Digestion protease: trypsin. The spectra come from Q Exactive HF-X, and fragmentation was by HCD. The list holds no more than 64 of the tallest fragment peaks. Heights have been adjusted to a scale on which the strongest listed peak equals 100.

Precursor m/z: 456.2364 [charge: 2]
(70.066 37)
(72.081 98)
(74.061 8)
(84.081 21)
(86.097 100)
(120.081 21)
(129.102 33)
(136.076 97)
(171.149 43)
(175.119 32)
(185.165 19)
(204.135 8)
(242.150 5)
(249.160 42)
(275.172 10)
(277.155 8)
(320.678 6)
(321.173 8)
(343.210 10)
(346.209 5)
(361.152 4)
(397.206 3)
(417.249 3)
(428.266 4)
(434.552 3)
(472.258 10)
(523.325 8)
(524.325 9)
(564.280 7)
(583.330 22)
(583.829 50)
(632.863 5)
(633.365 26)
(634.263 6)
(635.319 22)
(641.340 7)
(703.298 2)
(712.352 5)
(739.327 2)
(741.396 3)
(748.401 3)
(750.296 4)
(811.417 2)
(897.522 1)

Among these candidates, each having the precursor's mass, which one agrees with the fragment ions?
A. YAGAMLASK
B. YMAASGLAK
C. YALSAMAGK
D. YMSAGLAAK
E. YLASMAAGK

The answer is E. The matched b and y ions number 1 for A, 1 for B, 4 for C, 1 for D and 7 for E.

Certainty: 99%
Identified fragments:
imm K-NH3	84.08
imm L/I	86.10
y1-H2O	129.10
imm Y	136.08
y2	204.14
a2	249.16
y3	275.17
b2	277.16
y4	346.21
int. ASMA	361.15
y6	564.28
y7	635.32
y8	748.40